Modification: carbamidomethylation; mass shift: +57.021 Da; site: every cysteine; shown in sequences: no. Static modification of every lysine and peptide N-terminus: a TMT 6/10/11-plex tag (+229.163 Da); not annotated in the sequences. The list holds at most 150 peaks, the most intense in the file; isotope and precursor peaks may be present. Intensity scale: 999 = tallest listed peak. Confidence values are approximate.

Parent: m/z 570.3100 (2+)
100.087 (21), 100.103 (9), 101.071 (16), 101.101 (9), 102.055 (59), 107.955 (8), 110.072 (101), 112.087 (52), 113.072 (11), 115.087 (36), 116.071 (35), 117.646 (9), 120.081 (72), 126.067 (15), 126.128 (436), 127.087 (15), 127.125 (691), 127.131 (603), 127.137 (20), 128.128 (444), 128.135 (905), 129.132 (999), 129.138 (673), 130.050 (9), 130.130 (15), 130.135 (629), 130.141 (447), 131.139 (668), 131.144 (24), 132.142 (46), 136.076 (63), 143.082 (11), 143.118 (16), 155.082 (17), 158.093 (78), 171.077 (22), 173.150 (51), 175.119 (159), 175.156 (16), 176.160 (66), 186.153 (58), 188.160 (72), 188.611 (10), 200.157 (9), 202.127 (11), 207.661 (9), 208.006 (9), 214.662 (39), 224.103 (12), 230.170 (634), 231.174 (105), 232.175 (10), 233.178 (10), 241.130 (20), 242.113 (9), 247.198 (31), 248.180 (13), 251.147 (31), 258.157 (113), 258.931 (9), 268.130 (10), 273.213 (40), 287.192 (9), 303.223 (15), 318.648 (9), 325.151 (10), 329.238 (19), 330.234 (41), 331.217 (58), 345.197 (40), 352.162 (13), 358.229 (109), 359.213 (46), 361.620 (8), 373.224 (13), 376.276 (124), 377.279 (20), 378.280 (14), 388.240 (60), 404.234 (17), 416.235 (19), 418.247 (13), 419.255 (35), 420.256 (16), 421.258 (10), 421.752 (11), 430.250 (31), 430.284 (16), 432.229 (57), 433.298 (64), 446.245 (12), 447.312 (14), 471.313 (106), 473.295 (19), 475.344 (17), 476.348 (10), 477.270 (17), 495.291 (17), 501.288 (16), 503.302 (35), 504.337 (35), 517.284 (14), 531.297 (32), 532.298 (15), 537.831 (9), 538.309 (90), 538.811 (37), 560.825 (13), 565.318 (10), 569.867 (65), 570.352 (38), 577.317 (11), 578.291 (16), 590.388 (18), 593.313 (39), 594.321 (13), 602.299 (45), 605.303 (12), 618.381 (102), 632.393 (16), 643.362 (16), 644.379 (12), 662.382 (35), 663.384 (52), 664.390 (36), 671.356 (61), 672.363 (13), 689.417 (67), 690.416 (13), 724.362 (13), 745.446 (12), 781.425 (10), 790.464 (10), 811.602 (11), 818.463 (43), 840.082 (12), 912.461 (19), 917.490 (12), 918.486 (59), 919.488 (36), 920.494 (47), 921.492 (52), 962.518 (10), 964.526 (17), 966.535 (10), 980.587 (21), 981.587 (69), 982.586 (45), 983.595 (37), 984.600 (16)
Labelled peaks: 101.071 [immonium Q] | 102.055 [immonium E] | 112.087 [immonium R-NH3] | 120.081 [immonium F] | 126.128 [reporter ion] | 127.125 [reporter ion] | 127.131 [reporter ion] | 127.137 [reporter ion] | 128.128 [reporter ion] | 128.135 [reporter ion] | 129.132 [reporter ion] | 129.138 [reporter ion] | 130.130 [reporter ion] | 130.135 [reporter ion] | 130.141 [reporter ion] | 131.139 [reporter ion] | 131.144 [reporter ion] | 132.142 [reporter ion 13C] | 158.093 [y1-NH3+] | 175.119 [y1+] | 230.170 [tag ion] | 231.174 [tag ion 13C] | 232.175 [tag ion 13C2] | 258.157 [y2-CH4SO+] | 330.234 [a1+] | 358.229 [b1+] | 471.313 [b2+] | 538.309 [precursor-CH4SO++] | 538.811 [precursor-CH4SO++ 13C] | 590.388 [a3+] | 605.303 [y5-CH4SO+] | 618.381 [b3+] | 689.417 [b4+] | 690.416 [b4+ 13C] | 790.464 [a5+] | 818.463 [b5+]
Plausible peptides:
- QLFAEM[+15.9949]R, probability 98%
Precursor mass error: +4.1 ppm; Bonds covered: 6 of 6; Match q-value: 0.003; Protein's organism: Mus musculus; Stretches of unproven order: none

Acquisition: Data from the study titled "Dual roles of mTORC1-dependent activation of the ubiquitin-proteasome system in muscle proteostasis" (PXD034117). Taxonomy: Mus musculus. Recorded for this sample: material: skeletal muscle. The enzyme used for digestion was trypsin. The mass spectrometer used for acquisition was Q Exactive HF.